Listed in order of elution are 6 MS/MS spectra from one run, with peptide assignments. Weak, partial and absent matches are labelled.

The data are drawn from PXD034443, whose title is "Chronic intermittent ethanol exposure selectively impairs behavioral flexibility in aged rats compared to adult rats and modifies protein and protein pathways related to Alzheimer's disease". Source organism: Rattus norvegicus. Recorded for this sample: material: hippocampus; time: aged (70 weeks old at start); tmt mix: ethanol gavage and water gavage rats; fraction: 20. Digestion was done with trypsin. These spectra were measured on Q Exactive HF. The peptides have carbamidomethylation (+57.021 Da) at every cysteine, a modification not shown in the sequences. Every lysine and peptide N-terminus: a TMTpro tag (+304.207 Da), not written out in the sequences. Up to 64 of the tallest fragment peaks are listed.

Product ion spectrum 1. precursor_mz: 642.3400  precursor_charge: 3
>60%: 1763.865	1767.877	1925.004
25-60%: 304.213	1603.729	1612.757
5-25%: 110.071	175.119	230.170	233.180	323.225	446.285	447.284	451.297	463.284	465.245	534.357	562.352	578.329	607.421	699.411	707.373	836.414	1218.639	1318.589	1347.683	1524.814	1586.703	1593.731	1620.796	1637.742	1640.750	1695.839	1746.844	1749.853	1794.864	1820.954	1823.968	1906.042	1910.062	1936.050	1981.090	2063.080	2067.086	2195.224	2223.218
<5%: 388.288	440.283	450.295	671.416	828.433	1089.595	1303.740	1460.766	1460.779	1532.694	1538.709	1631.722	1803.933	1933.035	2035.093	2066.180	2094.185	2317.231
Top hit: CLEEN(-nh3)NGVDKR 20% / CLEENN(-nh3)GVDKR 20%
The fragments leave the site open.
Ions assigned, assuming the first: 175.119: y1, 304.213: y2++, 465.245: b1, 578.329: b2, 607.421: y2, 707.373: b3, 836.414: b4, 1089.595: y7, 1218.639: y8, 1318.589: b9, 1347.683: y9, 1460.766: y10, 1925.004: precursor

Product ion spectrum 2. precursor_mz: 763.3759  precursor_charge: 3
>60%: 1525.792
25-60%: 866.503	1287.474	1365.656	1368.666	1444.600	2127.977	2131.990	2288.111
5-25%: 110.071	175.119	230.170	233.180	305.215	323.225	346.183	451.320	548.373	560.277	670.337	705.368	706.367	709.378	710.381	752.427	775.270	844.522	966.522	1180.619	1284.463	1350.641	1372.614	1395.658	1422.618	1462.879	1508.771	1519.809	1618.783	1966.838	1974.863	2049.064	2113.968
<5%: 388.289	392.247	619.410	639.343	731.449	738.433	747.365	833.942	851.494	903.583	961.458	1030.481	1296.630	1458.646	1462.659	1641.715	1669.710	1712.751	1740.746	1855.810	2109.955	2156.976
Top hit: SYDYQSVCDPGAAPK with a sodium ion in place of a proton (+21.982 Da) (unlocalised) 90%
Ions assigned: 305.215: cleaved tag, 392.247: b1, 451.320: y1, 548.373: y2, 619.410: y3, 670.337: b3, 844.522: y6, 961.458: b5, 1030.481: b6-H2O, 1444.600: b9, 1618.783: y12, 1641.715: a12, 1669.710: b12, 1712.751: a13, 1740.746: b13, 2288.111: precursor

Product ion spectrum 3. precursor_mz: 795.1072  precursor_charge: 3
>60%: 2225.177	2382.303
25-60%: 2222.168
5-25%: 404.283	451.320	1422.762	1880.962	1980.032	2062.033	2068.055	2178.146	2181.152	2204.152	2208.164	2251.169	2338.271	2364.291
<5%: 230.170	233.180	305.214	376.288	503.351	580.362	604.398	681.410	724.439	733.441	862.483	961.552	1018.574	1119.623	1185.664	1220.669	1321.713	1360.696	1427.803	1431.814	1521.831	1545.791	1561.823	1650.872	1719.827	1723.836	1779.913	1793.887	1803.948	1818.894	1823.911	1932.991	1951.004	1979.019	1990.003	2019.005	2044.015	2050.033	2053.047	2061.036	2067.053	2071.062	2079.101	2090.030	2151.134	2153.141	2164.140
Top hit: no peptide assigned

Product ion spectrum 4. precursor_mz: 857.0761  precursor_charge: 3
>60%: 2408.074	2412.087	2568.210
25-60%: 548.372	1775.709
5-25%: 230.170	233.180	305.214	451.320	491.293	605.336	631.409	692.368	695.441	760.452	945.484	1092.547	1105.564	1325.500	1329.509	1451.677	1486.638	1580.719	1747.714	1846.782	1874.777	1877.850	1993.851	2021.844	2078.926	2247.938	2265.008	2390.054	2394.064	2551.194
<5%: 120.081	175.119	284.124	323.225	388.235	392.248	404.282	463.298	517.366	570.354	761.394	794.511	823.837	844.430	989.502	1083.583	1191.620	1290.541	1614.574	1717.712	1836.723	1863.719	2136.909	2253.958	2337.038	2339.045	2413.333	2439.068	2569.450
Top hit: WNSPAEEGSSDCEVFPK plus a sodium ion in place of a proton (+21.982 Da), site not determined 90%
Ions assigned: 120.081: imm(F), 305.214: cleaved tag, 451.320: y1, 463.298: a1, 491.293: b1, 548.372: y2, 605.336: b2, 692.368: b3, 695.441: y3, 794.511: y4, 989.502: b6, 1083.583: y6, 1451.677: y10, 1486.638: b11, 1580.719: y11, 1747.714: a13, 1775.709: b13, 1846.782: a14, 1874.777: b14, 1877.850: y14, 1993.851: a15, 2021.844: b15, 2078.926: y16

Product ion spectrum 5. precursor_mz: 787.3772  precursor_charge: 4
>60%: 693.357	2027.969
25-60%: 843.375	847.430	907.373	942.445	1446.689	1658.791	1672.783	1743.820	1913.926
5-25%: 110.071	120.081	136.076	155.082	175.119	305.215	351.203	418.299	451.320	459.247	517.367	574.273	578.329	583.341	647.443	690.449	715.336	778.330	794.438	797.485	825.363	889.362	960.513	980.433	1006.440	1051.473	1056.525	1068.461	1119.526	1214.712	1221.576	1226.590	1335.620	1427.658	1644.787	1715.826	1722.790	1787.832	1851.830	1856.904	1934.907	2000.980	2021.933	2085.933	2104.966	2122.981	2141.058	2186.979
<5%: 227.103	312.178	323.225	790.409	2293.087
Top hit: ICDPGLTSFEPEALGNLVEGM(ox)DFHR plus a sodium ion in place of a proton (+21.982 Da), site not determined 90%
Ions assigned: 110.071: imm(H), 120.081: imm(F), 155.082: int. PG, 175.119: y1, 227.103: int. EP, 305.215: cleaved tag, 312.178: y2, 418.299: b1, 459.247: y3, 574.273: y4, 578.329: b2, 693.357: b3, 778.330: y6, 790.409: b4, 843.375: y7-CH4SO, 847.430: b5, 889.362: y7-H2O, 907.373: y7, 942.445: y8-CH4SO, 960.513: b6, 1006.440: y8, 1119.526: y9, 1226.590: y11-CH4SO, 1644.787: a12, 1658.791: y15-CH4SO, 1672.783: b12, 1715.826: a13, 1722.790: y15, 1743.820: b13, 1787.832: y16-CH4SO, 1851.830: y16, 1856.904: b14, 1913.926: b15, 1934.907: y17-CH4SO, 2021.933: y18-CH4SO, 2027.969: b16, 2085.933: y18, 2122.981: y19-CH4SO, 2141.058: b17, 2186.979: y19, 2293.087: y21-CH4SO

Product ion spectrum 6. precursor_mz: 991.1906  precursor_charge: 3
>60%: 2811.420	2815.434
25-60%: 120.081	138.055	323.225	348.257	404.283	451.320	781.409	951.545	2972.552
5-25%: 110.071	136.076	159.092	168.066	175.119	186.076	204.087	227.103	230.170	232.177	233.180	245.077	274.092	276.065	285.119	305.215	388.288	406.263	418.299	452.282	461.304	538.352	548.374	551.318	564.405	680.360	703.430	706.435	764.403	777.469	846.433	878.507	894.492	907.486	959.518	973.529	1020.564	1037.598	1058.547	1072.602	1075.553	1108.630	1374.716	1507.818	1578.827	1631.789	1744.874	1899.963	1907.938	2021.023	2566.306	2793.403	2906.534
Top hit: TYYNLISSFSELYLPSTQSK with a sodium ion in place of a proton (+21.982 Da) (unlocalised) 90%
Ions assigned: 120.081: imm(F), 136.076: imm(Y), 305.215: cleaved tag, 406.263: b1, 451.320: y1, 538.352: y2, 551.318: b2-H2O, 781.409: y11-NH3++, 846.433: b4, 951.545: y6, 959.518: b5, 1072.602: b6, 1578.827: y11, 1631.789: b11, 1744.874: b12, 1899.963: y14, 1907.938: b13, 2021.023: b14, 2566.306: y19